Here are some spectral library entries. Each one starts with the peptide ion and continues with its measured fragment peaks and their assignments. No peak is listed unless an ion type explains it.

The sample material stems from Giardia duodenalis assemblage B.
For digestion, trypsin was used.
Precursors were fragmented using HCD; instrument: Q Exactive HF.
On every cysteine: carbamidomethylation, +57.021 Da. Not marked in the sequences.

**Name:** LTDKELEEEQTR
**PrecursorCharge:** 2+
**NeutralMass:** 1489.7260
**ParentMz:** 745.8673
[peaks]
mass:904.4348 RelativeIntensity:999 annotation:y7;
mass:1033.4783 RelativeIntensity:873 annotation:y8;
mass:791.3506 RelativeIntensity:615 annotation:y6;
mass:662.3102 RelativeIntensity:426 annotation:y5;
mass:175.1187 RelativeIntensity:381 annotation:y1;
mass:736.8618 RelativeIntensity:374 annotation:p-H2O^2;
mass:244.1292 RelativeIntensity:371 annotation:int. DK;
mass:581.2906 RelativeIntensity:336 annotation:y9^2;
mass:587.3062 RelativeIntensity:307 annotation:b5;
mass:638.8033 RelativeIntensity:293 annotation:y10^2;
mass:1276.5961 RelativeIntensity:241 annotation:y10;
mass:689.3274 RelativeIntensity:236 annotation:y11^2;
mass:187.1438 RelativeIntensity:217 annotation:a2;
mass:533.2682 RelativeIntensity:207 annotation:y4;
mass:569.2936 RelativeIntensity:195 annotation:b5-H2O;
mass:215.1391 RelativeIntensity:154 annotation:b2;
mass:1015.4672 RelativeIntensity:149 annotation:y8-H2O;
mass:1161.5731 RelativeIntensity:146 annotation:y9;
mass:276.1662 RelativeIntensity:122 annotation:y2;
mass:345.1780 RelativeIntensity:122 annotation:int. TDK;
mass:458.2615 RelativeIntensity:120 annotation:b4;
mass:312.1554 RelativeIntensity:115 annotation:b3-H2O;
mass:404.2264 RelativeIntensity:112 annotation:y3;
mass:700.3821 RelativeIntensity:108 annotation:b6;
mass:355.1607 RelativeIntensity:107 annotation:int. DKE-H2O;
mass:680.3186 RelativeIntensity:104 annotation:y11-H2O^2;
mass:197.1274 RelativeIntensity:93 annotation:b2-H2O;
mass:373.1715 RelativeIntensity:89 annotation:int. DKE;
mass:330.1675 RelativeIntensity:80 annotation:b3;
mass:773.3403 RelativeIntensity:70 annotation:y6-H2O
Confidence: 0.99

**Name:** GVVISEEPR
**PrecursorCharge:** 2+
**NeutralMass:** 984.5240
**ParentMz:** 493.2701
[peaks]
mass:617.2880 RelativeIntensity:999 annotation:y5;
mass:72.0815 RelativeIntensity:967 annotation:imm V;
mass:86.0970 RelativeIntensity:843 annotation:imm L/I;
mass:129.1023 RelativeIntensity:711 annotation:a2;
mass:730.3715 RelativeIntensity:577 annotation:y6;
mass:256.1652 RelativeIntensity:501 annotation:b3;
mass:157.0970 RelativeIntensity:494 annotation:b2;
mass:272.1714 RelativeIntensity:456 annotation:y2;
mass:185.1646 RelativeIntensity:445 annotation:int. VI-CO;
mass:829.4379 RelativeIntensity:185 annotation:y7;
mass:255.1449 RelativeIntensity:140 annotation:y2-NH3;
mass:175.1192 RelativeIntensity:118 annotation:y1;
mass:213.1595 RelativeIntensity:115 annotation:int. VI;
mass:530.2566 RelativeIntensity:113 annotation:y4;
mass:70.0659 RelativeIntensity:110 annotation:imm P;
mass:401.2120 RelativeIntensity:99 annotation:y3;
mass:84.0449 RelativeIntensity:70 annotation:imm E-H2O;
mass:201.1225 RelativeIntensity:35 annotation:int. IS;
mass:102.0553 RelativeIntensity:31 annotation:imm E;
mass:189.0869 RelativeIntensity:31 annotation:int. SE-CO;
mass:112.0869 RelativeIntensity:30 annotation:imm R-NH3;
mass:369.2480 RelativeIntensity:27 annotation:b4;
mass:173.1280 RelativeIntensity:27 annotation:int. IS-CO;
mass:217.0833 RelativeIntensity:26 annotation:int. SE;
mass:129.1136 RelativeIntensity:24 annotation:imm R
Confidence: 0.99

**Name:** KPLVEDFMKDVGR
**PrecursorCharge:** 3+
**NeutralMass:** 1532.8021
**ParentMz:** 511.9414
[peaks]
mass:211.1437 RelativeIntensity:999 annotation:b4-NH3^2;
mass:331.2086 RelativeIntensity:920 annotation:y3;
mass:446.2346 RelativeIntensity:759 annotation:y4;
mass:201.1233 RelativeIntensity:646 annotation:int. VE-CO;
mass:120.0810 RelativeIntensity:610 annotation:imm F;
mass:574.3324 RelativeIntensity:608 annotation:y5;
mass:852.4384 RelativeIntensity:467 annotation:y7;
mass:1096.5134 RelativeIntensity:458 annotation:y9;
mass:967.4585 RelativeIntensity:377 annotation:y8;
mass:705.3659 RelativeIntensity:341 annotation:y6;
mass:1195.5803 RelativeIntensity:337 annotation:y10;
mass:175.1197 RelativeIntensity:312 annotation:y1;
mass:185.1647 RelativeIntensity:244 annotation:int. LV-CO;
mass:310.2114 RelativeIntensity:228 annotation:int. PLV;
mass:682.3766 RelativeIntensity:206 annotation:b6;
mass:226.1548 RelativeIntensity:193 annotation:b2;
mass:598.2896 RelativeIntensity:180 annotation:y10^2;
mass:554.2823 RelativeIntensity:174 annotation:int. PLVED;
mass:232.1398 RelativeIntensity:169 annotation:y2;
mass:321.2278 RelativeIntensity:169 annotation:b3-H2O;
mass:829.4373 RelativeIntensity:158 annotation:b7;
mass:703.3529 RelativeIntensity:144 annotation:y12^2;
mass:213.1585 RelativeIntensity:137 annotation:int. LV;
mass:439.2542 RelativeIntensity:129 annotation:int. PLVE;
mass:209.1283 RelativeIntensity:91 annotation:b2-NH3;
mass:158.0915 RelativeIntensity:84 annotation:y1-NH3;
mass:208.1441 RelativeIntensity:81 annotation:b2-H2O;
mass:229.1177 RelativeIntensity:72 annotation:int. VE;
mass:426.7267 RelativeIntensity:68 annotation:y7^2;
mass:654.8464 RelativeIntensity:67 annotation:y11^2
Confidence: 0.99

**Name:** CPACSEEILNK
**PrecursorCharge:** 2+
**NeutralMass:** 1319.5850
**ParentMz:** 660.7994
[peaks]
mass:129.1023 RelativeIntensity:999 annotation:y1-H2O;
mass:261.1555 RelativeIntensity:687 annotation:y2;
mass:329.1270 RelativeIntensity:632 annotation:b3;
mass:992.4748 RelativeIntensity:536 annotation:y8;
mass:147.1128 RelativeIntensity:525 annotation:y1;
mass:133.0429 RelativeIntensity:478 annotation:a1;
mass:580.7827 RelativeIntensity:440 annotation:y10^2;
mass:832.4392 RelativeIntensity:365 annotation:y7;
mass:1063.5077 RelativeIntensity:325 annotation:y9;
mass:374.2396 RelativeIntensity:321 annotation:y3;
mass:834.2719 RelativeIntensity:276 annotation:b7;
mass:651.8004 RelativeIntensity:271 annotation:p-H2O^2;
mass:130.0868 RelativeIntensity:270 annotation:y1-NH3;
mass:244.1292 RelativeIntensity:235 annotation:y2-NH3;
mass:258.0904 RelativeIntensity:177 annotation:b2;
mass:947.3630 RelativeIntensity:174 annotation:b8;
mass:487.3234 RelativeIntensity:170 annotation:y4
Confidence: 0.99

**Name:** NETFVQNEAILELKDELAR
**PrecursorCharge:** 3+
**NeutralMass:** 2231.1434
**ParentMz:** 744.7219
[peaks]
mass:356.2176 RelativeIntensity:999 annotation:int. ILE;
mass:244.0929 RelativeIntensity:722 annotation:b2;
mass:1086.6132 RelativeIntensity:559 annotation:y9;
mass:216.0978 RelativeIntensity:555 annotation:a2;
mass:327.1290 RelativeIntensity:331 annotation:b3-H2O;
mass:226.0827 RelativeIntensity:316 annotation:b2-H2O;
mass:844.4868 RelativeIntensity:291 annotation:y7;
mass:973.5345 RelativeIntensity:276 annotation:y8;
mass:1199.7067 RelativeIntensity:256 annotation:y10;
mass:1270.7451 RelativeIntensity:224 annotation:y11;
mass:175.1189 RelativeIntensity:213 annotation:y1;
mass:731.4022 RelativeIntensity:209 annotation:y6;
mass:603.3088 RelativeIntensity:190 annotation:y5;
mass:488.2831 RelativeIntensity:179 annotation:y4;
mass:345.1407 RelativeIntensity:160 annotation:b3;
mass:870.9746 RelativeIntensity:147 annotation:y15^2;
mass:821.4404 RelativeIntensity:145 annotation:y14^2;
mass:469.3027 RelativeIntensity:139 annotation:int. ILEL;
mass:1513.7979 RelativeIntensity:139 annotation:y13;
mass:812.9298 RelativeIntensity:134 annotation:y14-NH3^2;
mass:995.0351 RelativeIntensity:121 annotation:y17^2;
mass:474.1976 RelativeIntensity:119 annotation:b4-H2O;
mass:944.5075 RelativeIntensity:104 annotation:y16^2
Confidence: 0.99